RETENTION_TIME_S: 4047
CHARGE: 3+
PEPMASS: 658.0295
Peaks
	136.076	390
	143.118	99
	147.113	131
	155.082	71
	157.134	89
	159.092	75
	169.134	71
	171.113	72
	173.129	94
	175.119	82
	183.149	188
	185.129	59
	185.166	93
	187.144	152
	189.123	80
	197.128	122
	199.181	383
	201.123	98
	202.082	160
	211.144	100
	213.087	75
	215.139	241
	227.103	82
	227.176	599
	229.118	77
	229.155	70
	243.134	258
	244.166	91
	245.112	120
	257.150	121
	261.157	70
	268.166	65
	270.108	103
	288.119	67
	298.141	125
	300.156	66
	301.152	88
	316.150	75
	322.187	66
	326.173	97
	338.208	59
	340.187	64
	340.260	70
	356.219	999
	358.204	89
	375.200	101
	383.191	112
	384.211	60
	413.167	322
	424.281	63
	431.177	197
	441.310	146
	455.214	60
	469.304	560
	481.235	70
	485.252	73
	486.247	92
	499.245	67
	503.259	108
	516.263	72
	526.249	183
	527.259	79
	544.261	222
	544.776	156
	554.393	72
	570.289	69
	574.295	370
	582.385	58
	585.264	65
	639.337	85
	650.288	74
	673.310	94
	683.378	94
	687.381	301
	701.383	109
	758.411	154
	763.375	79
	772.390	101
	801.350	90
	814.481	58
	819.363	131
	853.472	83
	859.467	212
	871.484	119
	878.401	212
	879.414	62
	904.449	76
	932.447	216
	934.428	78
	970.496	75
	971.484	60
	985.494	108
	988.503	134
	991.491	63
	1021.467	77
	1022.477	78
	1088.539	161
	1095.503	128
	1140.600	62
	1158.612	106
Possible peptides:
* ITGSAASLLGLETALAQNNK	confident, 99%
Modifications: none | Calculated mass: 1971.0637 Da | Error: +1.5 ppm | Observed mass: 1971.067 Da
Labelled peaks: y1 at 147.113, y2 at 261.157, y3 at 375.200, y4 at 503.259, y5 at 574.295, y6 at 687.381, y7 at 758.411, y8 at 859.467, y9 at 988.503, y11 at 1158.612, b2 at 215.139, b8 at 701.383, b10 at 871.484, y9-H2O at 970.496, y9-NH3 at 971.484, y9-NH3(2+) at 486.247, y11-H2O at 1140.600, b2-H2O at 197.128, b7-H2O at 570.289, b8-H2O at 683.378, b10-H2O at 853.472, a2 at 187.144, a3 at 244.166, GLE internal at 300.156

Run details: The sample derives from Maribacter sp. MAR_2009_72. Sample details: strain: MAR_2009_72 (DSM 29384); material: cells; medium: HaHa_100V with 0.3 g/L casamino acids; treatment: galactose; dose: 2 g/L; time: harvest at OD600 0.25. The peptides come from proteins digested with trypsin. Spectra were recorded on Q Exactive HF using HCD fragmentation.